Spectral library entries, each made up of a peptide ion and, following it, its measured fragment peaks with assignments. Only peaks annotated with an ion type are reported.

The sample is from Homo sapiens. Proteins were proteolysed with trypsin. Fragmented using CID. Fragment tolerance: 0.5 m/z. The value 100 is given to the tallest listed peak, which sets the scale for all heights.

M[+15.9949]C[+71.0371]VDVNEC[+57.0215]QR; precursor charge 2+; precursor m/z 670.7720
294.08 8 a2
322.07 24 b2
421.16 47 b3
422.25 7 b3 M+1
463.21 27 y3
464.22 9 y3 M+1
536.23 24 b4
592.32 23 y4
593.37 8 y4 M+1
597.38 20 y9^2+
607.31 15 a5
635.32 38 b5
636.35 10 b5 M+1
706.33 73 y5
707.35 25 y5 M+1
749.28 7 b6
805.46 30 y6
806.47 9 y6 M+1
903.40 6 y7-NH3
920.45 100 y7
921.48 50 y7 M+1
1019.53 44 y8
1020.51 19 y8 M+1
Probability: 0.90